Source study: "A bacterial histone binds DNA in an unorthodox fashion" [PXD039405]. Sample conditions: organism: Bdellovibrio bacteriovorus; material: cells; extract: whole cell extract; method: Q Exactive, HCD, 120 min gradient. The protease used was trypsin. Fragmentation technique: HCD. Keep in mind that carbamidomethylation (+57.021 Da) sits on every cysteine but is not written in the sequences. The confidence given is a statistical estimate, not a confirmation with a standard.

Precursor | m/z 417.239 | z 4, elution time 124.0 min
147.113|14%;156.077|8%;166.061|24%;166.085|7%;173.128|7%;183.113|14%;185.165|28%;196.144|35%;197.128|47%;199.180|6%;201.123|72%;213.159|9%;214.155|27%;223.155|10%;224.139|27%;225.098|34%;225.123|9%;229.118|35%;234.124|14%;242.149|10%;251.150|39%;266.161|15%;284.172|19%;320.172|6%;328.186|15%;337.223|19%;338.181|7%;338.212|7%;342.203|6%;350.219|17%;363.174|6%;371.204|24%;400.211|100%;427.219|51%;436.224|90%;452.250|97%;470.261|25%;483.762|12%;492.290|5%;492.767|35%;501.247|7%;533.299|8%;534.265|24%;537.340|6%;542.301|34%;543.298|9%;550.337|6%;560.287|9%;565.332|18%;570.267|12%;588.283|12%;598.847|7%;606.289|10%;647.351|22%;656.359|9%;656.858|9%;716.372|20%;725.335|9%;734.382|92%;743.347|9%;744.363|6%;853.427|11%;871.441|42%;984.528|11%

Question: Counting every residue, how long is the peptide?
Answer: It has 14 residues.

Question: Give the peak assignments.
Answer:
* 147.113 = y1+
* 284.172 = y2+
* 371.204 = y3+
* 534.265 = y4+
* 647.351 = y5+
* 734.382 = y6+
* 871.441 = y7+
* 436.224 = y7++
* 984.528 = y8+
* 492.767 = y8++
* 542.301 = y9++
* 598.847 = y10++
* 656.359 = y11++
* 242.149 = b2+
* 470.261 = b4+
* 266.161 = y2-H2O+
* 716.372 = y6-H2O+
* 853.427 = y7-H2O+
* 427.219 = y7-H2O++
* 483.762 = y8-H2O++
* 533.299 = y9-H2O++
* 224.139 = b2-H2O+
* 225.123 = b2-NH3+
* 337.223 = b3-H2O+
* 452.250 = b4-H2O+
* 565.332 = b5-H2O+
* 214.155 = a2+
* 173.128 = int(SL-CO)
* 183.113 = int(SL-H2O)
* 185.165 = int(IV-CO)
* 201.123 = int(SL)
* 213.159 = int(IV)
* 223.155 = int(IH-CO)
* 225.098 = int(HS)
* 229.118 = int(LD)
* 251.150 = int(IH)
* 320.172 = int(IHS-H2O)
* 328.186 = int(DIV)
* 338.181 = int(IHS)
* 342.203 = int(LLD)
* 350.219 = int(VIH)
* 501.247 = int(HSLY)
* 656.858 = y11++ M+1

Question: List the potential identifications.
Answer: QLLDIVIHSLYSHK, 99%

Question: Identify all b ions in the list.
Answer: b2 and b4.

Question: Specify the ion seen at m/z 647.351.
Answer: Peak at m/z 647.351, assigned y5+: the last 5 residues (LYSHK), charge 1+.

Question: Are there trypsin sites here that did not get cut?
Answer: No missed cleavages.